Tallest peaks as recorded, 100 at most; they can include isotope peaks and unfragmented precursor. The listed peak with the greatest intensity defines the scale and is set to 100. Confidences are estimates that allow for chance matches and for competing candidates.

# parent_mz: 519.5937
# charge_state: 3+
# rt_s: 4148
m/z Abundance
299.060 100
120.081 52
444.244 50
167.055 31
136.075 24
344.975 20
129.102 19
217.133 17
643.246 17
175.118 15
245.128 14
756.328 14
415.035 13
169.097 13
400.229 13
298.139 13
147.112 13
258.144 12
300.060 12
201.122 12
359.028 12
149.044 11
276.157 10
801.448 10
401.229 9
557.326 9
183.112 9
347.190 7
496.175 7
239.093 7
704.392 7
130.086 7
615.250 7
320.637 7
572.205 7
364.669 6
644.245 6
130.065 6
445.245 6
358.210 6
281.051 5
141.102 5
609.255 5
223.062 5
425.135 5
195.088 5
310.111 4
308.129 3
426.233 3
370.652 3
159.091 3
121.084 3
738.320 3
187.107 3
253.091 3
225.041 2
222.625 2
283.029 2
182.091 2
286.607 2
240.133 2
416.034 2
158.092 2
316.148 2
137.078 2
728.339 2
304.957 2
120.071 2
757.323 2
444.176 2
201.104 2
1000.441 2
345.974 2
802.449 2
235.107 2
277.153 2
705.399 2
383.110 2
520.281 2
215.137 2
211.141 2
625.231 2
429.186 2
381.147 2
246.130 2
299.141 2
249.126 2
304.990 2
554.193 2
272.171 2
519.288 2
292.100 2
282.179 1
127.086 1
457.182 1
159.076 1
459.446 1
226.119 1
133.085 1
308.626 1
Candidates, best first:
1. FN[Deamidated]GHDALPFLPAEK (0.95)
Mods: deamidation on N2
Monoisotopic mass: 1555.7671 Da
Precursor error: -5.0 ppm
Explained intensity: 40%
Backbone bonds with an ion: 10 of 13
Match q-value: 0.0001
Organism: Mus musculus
Fragment matches: imm(F) 120.081 | imm(F) isotope 121.084 | y1-H2O 129.102 | y1-NH3 130.086 | y1 147.112 | y4++ 222.625 | a2 235.107 | y2-H2O 258.144 | y2 276.157 | internal ALP 282.179 | b5++ 286.607 | internal PAE 298.139 | internal PAE isotope 299.141 | internal N[Deamidated]GH 310.111 | y3 347.190 | internal LPF 358.210 | internal GHDA 381.147 | y4-H2O 426.233 | a4 429.186 | y4 444.244 | y4 isotope 445.245 | b4 457.182 | b5-H2O 554.193 | y5 557.326 | b5 572.205 | a6 615.250 | b6-H2O 625.231 | b6 643.246 | b6 isotope 644.245 | y6 704.392 | y6 isotope 705.399 | b7-H2O 738.320 | b7 756.328 | y7 801.448 | y7 isotope 802.449 | b9 1000.441

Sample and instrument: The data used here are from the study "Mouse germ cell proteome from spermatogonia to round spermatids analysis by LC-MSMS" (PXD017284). The sample was obtained from Mus musculus. Conditions of this sample: material: male germ cells; fraction: fraction 2. Enzymatic digestion was performed using trypsin. Spectra were acquired by HCD fragmentation; the instrument was Q Exactive HF.